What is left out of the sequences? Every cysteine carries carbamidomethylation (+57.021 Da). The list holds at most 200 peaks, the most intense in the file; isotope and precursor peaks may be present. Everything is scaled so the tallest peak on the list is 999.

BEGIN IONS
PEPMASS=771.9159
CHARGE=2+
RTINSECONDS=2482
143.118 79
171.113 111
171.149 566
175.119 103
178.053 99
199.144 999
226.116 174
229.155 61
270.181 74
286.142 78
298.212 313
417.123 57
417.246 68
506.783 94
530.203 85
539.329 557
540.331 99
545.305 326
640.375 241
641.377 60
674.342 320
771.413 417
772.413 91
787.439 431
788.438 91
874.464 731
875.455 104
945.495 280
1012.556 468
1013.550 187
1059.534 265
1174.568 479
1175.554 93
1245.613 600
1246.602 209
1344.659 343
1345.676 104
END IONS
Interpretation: VVVADNASLEGALER 0.90
Mods: none | Calculated mass: 1541.8049 Da | Precursor error: +8.0 ppm | Matched intensity: 63% | Bonds covered: 11 of 14 | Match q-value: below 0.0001 | From protein: Glycosyl transferase (RAM_05160, A0A9R0U6D8) | Neutral mass: 1541.817 Da
Matched peaks: 199.144 b2+, 874.464 y8+, 1245.613 y12+, 171.149 a2+, 1174.568 y11+, 787.439 y7+, 545.305 y5+, 674.342 y6+, 298.212 b3+, 945.495 y9+, 1059.534 y10+, 171.113 internal VA, 175.119 y1+, 788.438 y7+ M+1, 143.118 internal VA-CO, 286.142 internal VAD, 270.181 internal VVA, 417.246 y3+

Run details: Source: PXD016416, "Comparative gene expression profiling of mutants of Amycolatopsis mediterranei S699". Species sampled: Amycolatopsis mediterranei S699. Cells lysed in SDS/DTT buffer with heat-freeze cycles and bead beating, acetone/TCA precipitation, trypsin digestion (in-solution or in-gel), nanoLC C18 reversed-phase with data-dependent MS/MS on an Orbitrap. The peptides result from digestion with trypsin. The mass spectrometer used for acquisition was Q Exactive.